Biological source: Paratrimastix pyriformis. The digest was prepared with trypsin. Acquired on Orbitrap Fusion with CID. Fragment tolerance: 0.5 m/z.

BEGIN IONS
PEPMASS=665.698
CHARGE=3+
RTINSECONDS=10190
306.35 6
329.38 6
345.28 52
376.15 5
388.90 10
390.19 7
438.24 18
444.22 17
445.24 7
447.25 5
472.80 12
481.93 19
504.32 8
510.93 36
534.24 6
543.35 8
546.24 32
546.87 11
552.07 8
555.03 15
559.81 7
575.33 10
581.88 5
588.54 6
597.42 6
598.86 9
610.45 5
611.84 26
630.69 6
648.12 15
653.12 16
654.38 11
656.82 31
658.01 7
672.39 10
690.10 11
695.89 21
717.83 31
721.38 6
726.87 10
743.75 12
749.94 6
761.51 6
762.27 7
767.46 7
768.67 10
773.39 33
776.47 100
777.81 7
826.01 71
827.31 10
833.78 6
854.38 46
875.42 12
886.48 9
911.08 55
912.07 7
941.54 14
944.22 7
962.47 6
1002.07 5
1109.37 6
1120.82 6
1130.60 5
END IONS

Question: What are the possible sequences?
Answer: (tmt)-ETANMVSFLTEVVGIR
Confidence in the match: 99%
Next best: -

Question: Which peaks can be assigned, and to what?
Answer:
345.28	y(3)
388.90	b(5)++
438.24	b(6)++
444.22	y(4)
481.93	b(7)++
543.35	y(5)
546.24	b(8)-H2O++
610.45	y(11)++
611.84	b(9)++
654.38	y(6)-H2O
672.39	y(6)
717.83	b(11)-H2O++
726.87	b(11)++
767.46	b(12)-H2O++
768.67	y(14)++
773.39	y(7)
776.47	b(12)++ or b(5)
826.01	b(13)++
854.38	b(14)++
875.42	b(6)
886.48	y(8)
911.08	b(15)++
962.47	b(7)
1109.37	b(8)